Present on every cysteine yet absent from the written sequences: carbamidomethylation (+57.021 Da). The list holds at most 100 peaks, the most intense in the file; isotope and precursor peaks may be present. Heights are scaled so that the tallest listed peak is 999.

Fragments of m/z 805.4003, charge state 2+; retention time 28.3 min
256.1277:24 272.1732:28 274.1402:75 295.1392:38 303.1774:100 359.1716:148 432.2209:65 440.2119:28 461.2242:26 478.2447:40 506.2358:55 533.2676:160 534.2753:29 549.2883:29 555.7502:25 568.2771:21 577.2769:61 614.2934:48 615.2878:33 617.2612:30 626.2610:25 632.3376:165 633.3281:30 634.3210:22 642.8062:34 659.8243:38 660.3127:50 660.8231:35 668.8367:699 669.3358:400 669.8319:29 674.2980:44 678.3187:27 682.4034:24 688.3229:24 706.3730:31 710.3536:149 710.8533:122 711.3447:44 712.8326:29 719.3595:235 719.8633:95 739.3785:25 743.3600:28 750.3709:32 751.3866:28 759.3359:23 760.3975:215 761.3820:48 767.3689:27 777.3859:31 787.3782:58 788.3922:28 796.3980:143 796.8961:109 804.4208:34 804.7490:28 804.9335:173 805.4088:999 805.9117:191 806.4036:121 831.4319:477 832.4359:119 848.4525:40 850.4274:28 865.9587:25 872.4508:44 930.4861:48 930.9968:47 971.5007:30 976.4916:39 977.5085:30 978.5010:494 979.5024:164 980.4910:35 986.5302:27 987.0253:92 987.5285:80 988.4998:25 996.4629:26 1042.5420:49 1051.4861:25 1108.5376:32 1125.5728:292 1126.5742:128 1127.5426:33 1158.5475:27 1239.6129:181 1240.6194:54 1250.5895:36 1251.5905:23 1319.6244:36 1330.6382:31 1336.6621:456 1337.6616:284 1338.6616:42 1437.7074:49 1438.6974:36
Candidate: TATPNFFAQVTEQR, 99%
Modifications: none
Chemical formula: C71H108N20O23
Theoretical neutral mass: 1608.7896 Da
Explained intensity: 62%
Backbone bonds with an ion: 11 of 13
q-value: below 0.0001
Source protein: Pesticin C-terminal domain-containing protein (MXAN_5156, Q1D214)
Position in protein: 233-246
Species: Myxococcus xanthus
Stretches of unproven order: T1-A2, Q13-R14
Peak annotations: b3-H2O 256.1277; b3 274.1402; y2 303.1774; int(PNF) 359.1716; y3 432.2209; y4 533.2676; y4 iso1 534.2753; int(PNFFA) 577.2769; b6-H2O 614.2934; y5 632.3376; y11^2 668.8367; y11^2 iso1 669.3358; y11^2 iso2 669.8319; y12-H2O^2 710.3536; y12-H2O^2 iso1 710.8533; y12^2 719.3595; y12^2 iso1 719.8633; y6 760.3975; parent-H2O^2 796.3980; parent-H2O^2 iso1 796.8961; y7 831.4319; y7 iso1 832.4359; y8 978.5010; y8 iso1 979.5024; y9-NH3 1108.5376; y9 1125.5728; y9 iso1 1126.5742; y10 1239.6129; y10 iso1 1240.6194; y11 1336.6621; y11 iso1 1337.6616; y11 iso2 1338.6616; y12 1437.7074

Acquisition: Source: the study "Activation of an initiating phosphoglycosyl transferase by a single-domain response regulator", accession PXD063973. Sample source (organism): Myxococcus xanthus DK 1622. Protease for the digest: trypsin. MS2 spectra: HCD, acquired on Orbitrap Exploris 480.